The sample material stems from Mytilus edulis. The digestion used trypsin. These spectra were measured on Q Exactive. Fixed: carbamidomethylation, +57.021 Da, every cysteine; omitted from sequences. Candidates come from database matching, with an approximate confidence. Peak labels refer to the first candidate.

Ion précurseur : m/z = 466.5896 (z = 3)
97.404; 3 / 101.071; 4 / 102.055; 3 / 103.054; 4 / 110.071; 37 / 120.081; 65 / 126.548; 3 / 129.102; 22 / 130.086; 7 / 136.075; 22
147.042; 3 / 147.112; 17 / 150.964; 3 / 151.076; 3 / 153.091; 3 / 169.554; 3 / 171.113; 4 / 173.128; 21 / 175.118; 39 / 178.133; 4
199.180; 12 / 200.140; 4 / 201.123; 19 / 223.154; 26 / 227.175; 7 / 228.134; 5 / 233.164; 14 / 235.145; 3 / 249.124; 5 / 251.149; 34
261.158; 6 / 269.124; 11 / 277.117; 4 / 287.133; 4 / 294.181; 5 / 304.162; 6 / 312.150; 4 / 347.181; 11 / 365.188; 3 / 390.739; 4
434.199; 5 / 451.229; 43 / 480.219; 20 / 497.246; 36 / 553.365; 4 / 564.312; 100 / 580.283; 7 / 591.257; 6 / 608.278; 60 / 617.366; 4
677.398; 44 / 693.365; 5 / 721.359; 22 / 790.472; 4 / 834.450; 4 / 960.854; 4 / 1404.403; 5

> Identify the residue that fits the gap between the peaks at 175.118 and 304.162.
The residue matching the gap of 129.044 is glutamate (E), residue mass 129.043.

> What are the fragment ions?
175.118: y1+ +R; 304.162: y2+ +E; 451.229: y3+ +F; 564.312: y4+ +L; 677.398: y5+ +I; 790.472: y6+ +L; 251.149: b2+ +HI; 365.188: b3+ +N; 480.219: b4+ +D; 608.278: b5+ +Q; 721.359: b6+ +L; 834.450: b7+ +I; 287.133: y2-NH3+; 434.199: y3-NH3+; 347.181: b3-H2O+; 591.257: b5-NH3+; 223.154: a2+; 580.283: a5+; 693.365: a6+; 199.180: int. LI-CO; 200.140: int. IN-CO; 227.175: int. LI; 228.134: int. IN; 233.164: int. LF-CO; 249.124: int. FE-CO; 261.158: int. LF; 277.117: int. FE; 101.071: immonium Q; 102.055: immonium E; 110.071: immonium H; 120.081: immonium F

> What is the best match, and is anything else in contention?
HINDQLILFER
Reliability: very high